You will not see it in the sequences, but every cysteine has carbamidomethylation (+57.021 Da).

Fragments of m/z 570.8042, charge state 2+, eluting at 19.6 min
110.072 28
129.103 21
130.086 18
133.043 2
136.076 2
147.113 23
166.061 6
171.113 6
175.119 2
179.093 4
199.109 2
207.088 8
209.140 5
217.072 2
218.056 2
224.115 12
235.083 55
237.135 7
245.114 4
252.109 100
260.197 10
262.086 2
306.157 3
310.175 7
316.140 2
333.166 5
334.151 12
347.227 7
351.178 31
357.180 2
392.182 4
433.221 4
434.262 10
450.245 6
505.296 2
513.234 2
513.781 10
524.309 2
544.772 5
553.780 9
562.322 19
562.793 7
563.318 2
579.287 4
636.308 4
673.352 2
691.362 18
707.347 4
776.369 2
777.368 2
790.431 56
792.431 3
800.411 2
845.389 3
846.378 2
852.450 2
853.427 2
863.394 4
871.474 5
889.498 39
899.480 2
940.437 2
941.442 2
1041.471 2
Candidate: NHVVEGASSLK
ID confidence: 99%
Mods: none
Molecular formula: C48H81N15O17
Theoretical neutral mass: 1139.5935 Da
Intensity explained: 82%
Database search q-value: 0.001
Precursor neutral mass: 1139.594 Da
Cleavage: one end was not made by the enzyme
Residues whose order the peaks leave open: none
Fragment matches: y1 +K (147.113) | y2 +L (260.197) | y3 +S (347.227) | y4 +S (434.262) | y5 +A (505.296) | y6 +G (562.322) | y7 +E (691.362) | y8 +V (790.431) | y9 +V (889.498) | y10(2+) +H (513.781) | b2 +NH (252.109) | b3 +V (351.178) | b4 +V (450.245) | b5 +E (579.287) | b6 +G (636.308) | b7 +A (707.347) | y1-H2O (129.103) | y1-NH3 (130.086) | y7-H2O (673.352) | b2-NH3 (235.083) | b3-H2O (333.166) | b3-NH3 (334.151) | b4-NH3 (433.221) | b8-H2O (776.369) | b9-H2O (863.394) | a2 (224.115) | internal-HV-CO (209.140) | internal-HV (237.135) | internal-VEGA (357.180) | imm(H) (110.072)

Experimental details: Organism of origin: Bacillus amyloliquefaciens. Shotgun proteomic profiling of the secreted proteins of the biocontrol strain Bacillus amyloliquefaciens Ba168 to identify antimicrobial proteins active against apple blue mold (Penicillium expansum). A single culture supernatant protein sample was analysed; no comparative groups. The sample: strain: Ba168 (CGMCC 6462); material: culture supernatant proteins; medium: inorganic nitrogen medium (glucose, ammonium sulfate); time: 72 h; extract: ammonium sulfate precipitate, tryptic digest. Digestion of the proteins employed trypsin. For these measurements the instrument was Q Exactive.